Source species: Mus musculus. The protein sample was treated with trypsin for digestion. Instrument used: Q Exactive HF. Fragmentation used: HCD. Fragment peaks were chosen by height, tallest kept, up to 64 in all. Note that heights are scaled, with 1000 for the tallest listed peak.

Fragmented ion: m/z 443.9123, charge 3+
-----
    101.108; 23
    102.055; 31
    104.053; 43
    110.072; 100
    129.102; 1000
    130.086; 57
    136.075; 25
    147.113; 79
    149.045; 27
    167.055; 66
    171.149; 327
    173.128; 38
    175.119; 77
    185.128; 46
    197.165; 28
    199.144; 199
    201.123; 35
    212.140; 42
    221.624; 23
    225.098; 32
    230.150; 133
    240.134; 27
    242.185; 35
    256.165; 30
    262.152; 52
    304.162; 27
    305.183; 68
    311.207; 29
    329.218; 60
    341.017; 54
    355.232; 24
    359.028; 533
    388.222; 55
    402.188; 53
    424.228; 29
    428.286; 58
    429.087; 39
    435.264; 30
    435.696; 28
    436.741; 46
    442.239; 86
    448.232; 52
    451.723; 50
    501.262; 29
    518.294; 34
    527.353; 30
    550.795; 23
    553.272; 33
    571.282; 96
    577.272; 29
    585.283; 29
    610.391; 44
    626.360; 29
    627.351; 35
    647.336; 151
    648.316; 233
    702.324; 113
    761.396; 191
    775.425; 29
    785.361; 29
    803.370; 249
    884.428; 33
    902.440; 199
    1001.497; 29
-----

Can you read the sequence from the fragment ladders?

A neutral mass of 1328.715 Da follows from the precursor at m/z 443.9123 with charge 3+.

We read the y series from the C-terminus, starting from water plus a proton (19.018):
y1 147.113: +128.095 = K
y3 305.183: +158.070 = a gap that could be A + S, or G + T
y4 442.239: +137.056 = H
y5 571.282: +129.043 = E
y6 702.324: +131.042 = M
y7 803.370: +101.046 = T
y8 902.440: +99.070 = V
y9 1001.497: +99.057 = V
The whole peptide (MH+) lies 328.23 above the last y ion, matching residues left unassigned

The b series is read from the N-terminus and starts from a proton (1.007):
b2 230.150: +229.143 = a gap that could be K + T
b3 329.218: +99.068 = V
b4 428.286: +99.068 = V
b5 527.353: +99.067 = V

What the steps support is [229.143]VVVTMEH[158.070]K; they leave the rest open.

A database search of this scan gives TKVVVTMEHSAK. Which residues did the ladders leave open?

229.143 Da is TK, whose residues add up to 229.143.
158.070 Da is SA, whose residues add up to 158.069.
Calculated mass 1328.712 Da; observed 1328.715 Da.

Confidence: confident
Explained peaks: y1 +K 147.11, y3 +SA 305.18, y4 +H 442.24, y4++ 221.62, y5 +E 571.28, y6 +M 702.32, y7 +T 803.37, y7++ 402.19, y8 +V 902.44, y8++ 451.72, y9 +V 1001.50, y9++ 501.26, y10++ +V 550.80, b2 +TK 230.15, b3 +V 329.22, b4 +V 428.29, b5 +V 527.35, y1-H2O 129.10, y1-NH3 130.09, y2-NH3 201.12, y4-H2O 424.23, y5-H2O 553.27, y7-H2O 785.36, y8-H2O 884.43, b2-H2O 212.14, b3-H2O 311.21, b6-H2O 610.39, imm. K 101.11, imm. E 102.06, imm. M 104.05, imm. H 110.07